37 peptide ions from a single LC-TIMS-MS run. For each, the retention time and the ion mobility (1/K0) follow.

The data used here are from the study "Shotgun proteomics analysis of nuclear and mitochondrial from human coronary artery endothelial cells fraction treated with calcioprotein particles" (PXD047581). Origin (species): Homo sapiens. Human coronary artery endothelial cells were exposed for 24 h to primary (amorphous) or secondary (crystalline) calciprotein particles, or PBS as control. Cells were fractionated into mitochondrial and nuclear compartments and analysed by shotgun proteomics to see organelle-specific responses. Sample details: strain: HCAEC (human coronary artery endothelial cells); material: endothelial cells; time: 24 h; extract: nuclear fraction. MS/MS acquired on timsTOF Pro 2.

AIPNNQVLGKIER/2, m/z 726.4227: 19.5 min, 1/K0 1.028
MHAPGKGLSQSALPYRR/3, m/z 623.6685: 12.2 min, 1/K0 0.920
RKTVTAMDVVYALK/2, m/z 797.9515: 26.7 min, 1/K0 1.056
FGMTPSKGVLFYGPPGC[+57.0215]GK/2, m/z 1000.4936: 32.5 min, 1/K0 1.172
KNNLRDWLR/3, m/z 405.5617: 15.2 min, 1/K0 0.718
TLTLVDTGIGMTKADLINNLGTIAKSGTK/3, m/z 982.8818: 45.6 min, 1/K0 1.217
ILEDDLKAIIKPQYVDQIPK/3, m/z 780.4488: 40.6 min, 1/K0 0.979
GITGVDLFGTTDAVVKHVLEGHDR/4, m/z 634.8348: 46.1 min, 1/K0 0.871
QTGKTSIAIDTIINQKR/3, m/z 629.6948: 21.3 min, 1/K0 0.941
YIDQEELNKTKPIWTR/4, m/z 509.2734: 23.2 min, 1/K0 0.852
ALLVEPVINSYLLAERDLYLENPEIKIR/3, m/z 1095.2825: 51.0 min, 1/K0 1.269
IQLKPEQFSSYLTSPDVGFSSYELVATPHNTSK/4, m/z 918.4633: 44.5 min, 1/K0 1.060
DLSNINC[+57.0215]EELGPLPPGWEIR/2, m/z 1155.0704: 47.0 min, 1/K0 1.244
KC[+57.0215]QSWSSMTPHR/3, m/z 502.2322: 9.4 min, 1/K0 0.804
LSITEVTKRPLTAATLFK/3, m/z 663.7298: 36.6 min, 1/K0 0.928
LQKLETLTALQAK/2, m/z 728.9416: 23.1 min, 1/K0 1.039
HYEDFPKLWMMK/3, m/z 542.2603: 33.3 min, 1/K0 0.852
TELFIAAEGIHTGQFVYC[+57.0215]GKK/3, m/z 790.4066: 33.7 min, 1/K0 1.048
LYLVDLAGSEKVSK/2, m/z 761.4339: 29.4 min, 1/K0 1.096
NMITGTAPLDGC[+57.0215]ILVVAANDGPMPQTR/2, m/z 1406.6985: 46.8 min, 1/K0 1.376
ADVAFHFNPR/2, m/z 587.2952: 19.7 min, 1/K0 0.929
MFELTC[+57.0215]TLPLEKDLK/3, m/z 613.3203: 41.3 min, 1/K0 0.888
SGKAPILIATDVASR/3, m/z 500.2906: 23.6 min, 1/K0 0.731
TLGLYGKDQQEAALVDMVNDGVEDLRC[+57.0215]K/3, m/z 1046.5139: 44.0 min, 1/K0 1.255
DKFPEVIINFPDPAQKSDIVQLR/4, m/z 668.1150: 44.7 min, 1/K0 0.921
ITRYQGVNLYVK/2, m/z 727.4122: 19.1 min, 1/K0 1.018
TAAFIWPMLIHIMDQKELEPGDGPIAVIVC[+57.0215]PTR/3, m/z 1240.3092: 52.7 min, 1/K0 1.237
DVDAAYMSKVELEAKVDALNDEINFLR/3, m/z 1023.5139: 47.8 min, 1/K0 1.126
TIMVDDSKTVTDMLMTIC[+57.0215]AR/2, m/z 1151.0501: 46.3 min, 1/K0 1.304
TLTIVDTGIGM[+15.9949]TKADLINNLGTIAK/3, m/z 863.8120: 45.0 min, 1/K0 1.093
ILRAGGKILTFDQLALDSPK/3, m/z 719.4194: 35.0 min, 1/K0 0.994
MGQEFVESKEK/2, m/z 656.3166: 9.8 min, 1/K0 0.985
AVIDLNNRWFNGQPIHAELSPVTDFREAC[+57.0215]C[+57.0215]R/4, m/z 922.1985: 41.8 min, 1/K0 1.096
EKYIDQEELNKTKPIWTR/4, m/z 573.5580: 21.8 min, 1/K0 0.883
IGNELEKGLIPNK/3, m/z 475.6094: 21.7 min, 1/K0 0.786
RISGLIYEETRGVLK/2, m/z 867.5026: 26.1 min, 1/K0 1.126
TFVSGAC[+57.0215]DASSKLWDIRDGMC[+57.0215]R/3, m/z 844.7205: 33.3 min, 1/K0 1.068